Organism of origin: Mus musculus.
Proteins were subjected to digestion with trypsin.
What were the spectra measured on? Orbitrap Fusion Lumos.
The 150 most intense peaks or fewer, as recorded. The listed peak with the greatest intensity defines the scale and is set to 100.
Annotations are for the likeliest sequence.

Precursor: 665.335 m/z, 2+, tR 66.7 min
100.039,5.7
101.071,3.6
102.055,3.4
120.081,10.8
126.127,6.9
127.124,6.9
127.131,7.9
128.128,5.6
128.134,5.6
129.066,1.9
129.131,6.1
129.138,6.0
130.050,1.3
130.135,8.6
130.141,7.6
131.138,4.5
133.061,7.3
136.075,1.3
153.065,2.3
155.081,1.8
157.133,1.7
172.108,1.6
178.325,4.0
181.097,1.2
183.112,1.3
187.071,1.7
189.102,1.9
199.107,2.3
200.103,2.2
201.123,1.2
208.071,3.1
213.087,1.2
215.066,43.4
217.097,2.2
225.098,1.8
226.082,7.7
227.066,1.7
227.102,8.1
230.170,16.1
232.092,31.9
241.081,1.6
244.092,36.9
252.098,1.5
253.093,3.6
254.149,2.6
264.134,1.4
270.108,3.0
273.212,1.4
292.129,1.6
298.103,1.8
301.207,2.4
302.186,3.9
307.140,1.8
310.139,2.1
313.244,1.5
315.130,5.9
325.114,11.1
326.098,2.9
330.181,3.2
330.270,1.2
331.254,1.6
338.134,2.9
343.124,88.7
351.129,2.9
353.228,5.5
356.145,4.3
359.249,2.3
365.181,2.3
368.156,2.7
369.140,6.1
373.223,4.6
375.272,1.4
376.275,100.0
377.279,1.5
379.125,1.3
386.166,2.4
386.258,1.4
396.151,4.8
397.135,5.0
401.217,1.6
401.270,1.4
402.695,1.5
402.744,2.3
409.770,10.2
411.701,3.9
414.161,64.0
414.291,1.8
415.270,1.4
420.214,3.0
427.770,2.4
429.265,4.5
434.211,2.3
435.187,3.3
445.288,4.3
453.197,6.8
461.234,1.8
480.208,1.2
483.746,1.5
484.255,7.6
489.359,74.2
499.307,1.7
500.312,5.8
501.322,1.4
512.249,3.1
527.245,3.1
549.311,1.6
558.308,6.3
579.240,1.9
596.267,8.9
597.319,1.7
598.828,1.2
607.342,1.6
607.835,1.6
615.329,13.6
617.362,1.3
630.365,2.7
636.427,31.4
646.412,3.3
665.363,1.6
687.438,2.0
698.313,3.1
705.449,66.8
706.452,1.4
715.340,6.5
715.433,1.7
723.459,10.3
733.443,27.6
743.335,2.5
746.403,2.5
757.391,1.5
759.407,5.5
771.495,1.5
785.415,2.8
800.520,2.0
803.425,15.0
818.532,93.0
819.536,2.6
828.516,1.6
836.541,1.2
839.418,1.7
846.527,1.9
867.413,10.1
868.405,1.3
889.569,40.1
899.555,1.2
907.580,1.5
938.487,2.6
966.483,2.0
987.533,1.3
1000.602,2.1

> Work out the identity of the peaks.
| m/z | ion |
|---|---|
| 100.04 | b1 |
| 101.07 | imm(Q) |
| 120.08 | imm(F) |
| 126.13 | tag reporter |
| 127.12 | tag reporter |
| 127.13 | tag reporter |
| 128.13 | tag reporter |
| 128.13 | tag reporter |
| 129.13 | tag reporter |
| 129.14 | tag reporter |
| 130.14 | tag reporter |
| 130.14 | tag reporter |
| 131.14 | tag reporter |
| 172.11 | int QA-CO |
| 187.07 | a2 |
| 200.10 | int QA |
| 215.07 | b2 |
| 230.17 | intact tag |
| 244.09 | int DQ |
| 315.13 | a3 |
| 325.11 | b3-H2O |
| 326.10 | b3-NH3 |
| 343.12 | b3 |
| 353.23 | y4-H3PO4(2+) |
| 359.25 | y1-NH3 |
| 376.28 | y1 |
| 377.28 | y1 isotope |
| 386.17 | a4 |
| 396.15 | b4-H2O |
| 397.14 | b4-NH3 |
| 409.77 | y5-H3PO4(2+) |
| 414.16 | b4 |
| 445.29 | y6-H3PO4(2+) |
| 489.36 | y2 |
| 527.25 | b5 |
| 558.31 | y7(2+) |
| 596.27 | b6-H3PO4 |
| 636.43 | y3 |
| 705.45 | y4-H3PO4 |
| 706.45 | y4-H3PO4 isotope |
| 743.34 | b7-H3PO4 |
| 785.42 | y4-H2O |
| 803.43 | y4 |
| 818.53 | y5-H3PO4 |
| 819.54 | y5-H3PO4 isotope |
| 889.57 | y6-H3PO4 |

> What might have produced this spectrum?
[+42.0106]-GDQALS[+79.9663]FLK[+229.1629] (confidence 0.99)